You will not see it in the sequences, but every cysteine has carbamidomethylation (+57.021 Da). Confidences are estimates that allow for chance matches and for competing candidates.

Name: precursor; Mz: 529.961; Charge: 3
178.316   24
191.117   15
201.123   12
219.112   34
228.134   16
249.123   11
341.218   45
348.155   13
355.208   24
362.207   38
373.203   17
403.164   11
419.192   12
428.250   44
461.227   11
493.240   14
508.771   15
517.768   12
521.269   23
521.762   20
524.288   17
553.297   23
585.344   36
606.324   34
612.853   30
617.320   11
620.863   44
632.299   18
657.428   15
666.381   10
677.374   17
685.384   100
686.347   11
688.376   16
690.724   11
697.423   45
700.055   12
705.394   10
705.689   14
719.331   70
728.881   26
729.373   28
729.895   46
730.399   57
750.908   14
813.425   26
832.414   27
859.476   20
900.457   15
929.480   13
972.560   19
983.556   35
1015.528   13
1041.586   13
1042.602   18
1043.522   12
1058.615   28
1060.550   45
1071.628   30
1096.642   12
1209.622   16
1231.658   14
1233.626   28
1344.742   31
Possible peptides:
- AFEAGLRPIVCINK 0.99
Elemental formula: C71H118N20O19S | Calculated mass: 1586.8603 Da | Explained intensity: 45% | Order not shown by the fragments: none
Assigned peaks:
178.316   24 "unassigned"
191.117   15 "a2"
201.123   12 "unassigned"
219.112   34 "b2"
228.134   16 "int(IN)"
249.123   11 "unassigned"
341.218   45 "unassigned"
348.155   13 "b3"
355.208   24 "unassigned"
362.207   38 "unassigned"
373.203   17 "b7^2"
403.164   11 "unassigned"
419.192   12 "b4"
428.250   44 "unassigned"
461.227   11 "unassigned"
493.240   14 "c5"
508.771   15 "unassigned"
517.768   12 "unassigned"
521.269   23 "unassigned"
521.762   20 "unassigned"
524.288   17 "precursor-17^3"
553.297   23 "unassigned"
585.344   36 "y10^2"
606.324   34 "c6"
612.853   30 "z11^2"
617.320   11 "z5"
620.863   44 "y11^2"
632.299   18 "unassigned"
657.428   15 "unassigned"
666.381   10 "unassigned"
677.374   17 "z12^2"
685.384   100 "y12^2"
686.347   11 "unassigned"
688.376   16 "unassigned"
690.724   11 "unassigned"
697.423   45 "unassigned"
700.055   12 "unassigned"
705.394   10 "unassigned"
705.689   14 "unassigned"
719.331   70 "unassigned"
728.881   26 "unassigned"
729.373   28 "unassigned"
729.895   46 "c13^2"
730.399   57 "z6"
750.908   14 "z13^2"
813.425   26 "unassigned"
832.414   27 "unassigned"
859.476   20 "c8"
900.457   15 "unassigned"
929.480   13 "unassigned"
972.560   19 "c9"
983.556   35 "z8"
1015.528   13 "unassigned"
1041.586   13 "unassigned"
1042.602   18 "unassigned"
1043.522   12 "unassigned"
1058.615   28 "unassigned"
1060.550   45 "unassigned"
1071.628   30 "c10"
1096.642   12 "z9"
1209.622   16 "unassigned"
1231.658   14 "c11"
1233.626   28 "unassigned"
1344.742   31 "c12"

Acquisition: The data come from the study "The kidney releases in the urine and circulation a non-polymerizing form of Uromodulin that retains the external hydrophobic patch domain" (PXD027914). Sample details: organism: Homo sapiens; method: Orbitrap Fusion Lumos, trypsin digest, EThcD. Enzyme used for proteolysis: trypsin. Fragmentation: EThcD.